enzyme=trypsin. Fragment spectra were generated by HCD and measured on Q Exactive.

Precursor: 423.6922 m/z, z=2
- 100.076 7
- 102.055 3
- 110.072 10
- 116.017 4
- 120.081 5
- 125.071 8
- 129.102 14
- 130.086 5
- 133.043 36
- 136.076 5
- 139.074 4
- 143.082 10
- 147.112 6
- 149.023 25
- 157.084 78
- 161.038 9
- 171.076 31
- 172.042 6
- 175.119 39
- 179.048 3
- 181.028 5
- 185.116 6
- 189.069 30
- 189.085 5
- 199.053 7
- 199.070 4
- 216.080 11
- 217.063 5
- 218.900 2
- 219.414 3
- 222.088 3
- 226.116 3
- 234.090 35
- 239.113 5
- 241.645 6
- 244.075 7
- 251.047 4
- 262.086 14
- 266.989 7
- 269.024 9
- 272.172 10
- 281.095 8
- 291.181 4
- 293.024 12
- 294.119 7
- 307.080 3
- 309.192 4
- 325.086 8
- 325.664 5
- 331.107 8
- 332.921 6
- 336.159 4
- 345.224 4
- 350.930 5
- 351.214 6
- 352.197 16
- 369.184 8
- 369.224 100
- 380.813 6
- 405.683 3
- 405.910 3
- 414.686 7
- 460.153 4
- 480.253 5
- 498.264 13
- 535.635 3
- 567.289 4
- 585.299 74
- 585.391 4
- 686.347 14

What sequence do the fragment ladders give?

Neutral precursor mass: 845.370 Da, from m/z 423.6922 at charge 2+.

y series, C-terminal end first, starting from the mass of water plus a proton (19.018):
y1 175.119: +156.101 = R
y2 272.172: +97.053 = P
y3 369.224: +97.052 = P
y4 498.264: +129.040 = E
y5 585.299: +87.035 = S
y6 686.347: +101.048 = T
MH+ exceeds the last y ion by 160.03, corresponding to C(+57.02)

Sequence matched: C(cam)TSEPPR (theoretical mass 845.370 Da).

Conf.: 0.99
Matched peaks: 175.119 = y(1), 272.172 = y(2), 369.224 = y(3), 498.264 = y(4), 585.299 = y(5), 686.347 = y(6), 262.086 = b(2), 351.214 = y(3)-H2O, 352.197 = y(3)-NH3, 480.253 = y(4)-H2O, 567.289 = y(5)-H2O, 244.075 = b(2)-H2O, 331.107 = b(3)-H2O, 460.153 = b(4)-H2O, 133.043 = a(1), 234.090 = a(2), 414.686 = prec-H2O^2, 171.076 = internal TS-H2O, 189.085 = internal TS, 102.055 = immonium E